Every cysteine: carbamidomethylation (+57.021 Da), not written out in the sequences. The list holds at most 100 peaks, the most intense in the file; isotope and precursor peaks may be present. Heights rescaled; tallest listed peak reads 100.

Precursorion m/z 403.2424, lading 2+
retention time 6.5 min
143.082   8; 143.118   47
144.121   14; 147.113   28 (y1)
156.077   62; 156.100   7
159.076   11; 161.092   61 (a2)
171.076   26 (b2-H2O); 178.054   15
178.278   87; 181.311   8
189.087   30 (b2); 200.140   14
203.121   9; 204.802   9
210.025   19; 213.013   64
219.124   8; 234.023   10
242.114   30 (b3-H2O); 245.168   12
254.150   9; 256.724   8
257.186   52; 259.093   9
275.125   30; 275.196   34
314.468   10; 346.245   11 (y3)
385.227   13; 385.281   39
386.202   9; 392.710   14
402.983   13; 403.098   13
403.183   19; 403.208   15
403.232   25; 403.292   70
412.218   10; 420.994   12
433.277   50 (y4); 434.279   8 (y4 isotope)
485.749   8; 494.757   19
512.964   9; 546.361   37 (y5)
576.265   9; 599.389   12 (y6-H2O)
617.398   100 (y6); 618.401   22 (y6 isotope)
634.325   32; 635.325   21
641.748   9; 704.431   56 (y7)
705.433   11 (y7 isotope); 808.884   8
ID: TSALSAKK (confident)
Elemental formula: C34H64N10O12
Bonds covered: 6 of 7
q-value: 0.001
Protein: DmX-like protein 2 (DMXL2, Q8TDJ6)
Protein's organism: Homo sapiens

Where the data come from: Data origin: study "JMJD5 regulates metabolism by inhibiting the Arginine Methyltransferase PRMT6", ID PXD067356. The study covers Homo sapiens and Mus musculus. Sample conditions: genotype: JMJD5 wild type. Proteins were digested with trypsin. How were the spectra acquired? On Orbitrap Fusion Lumos, using HCD.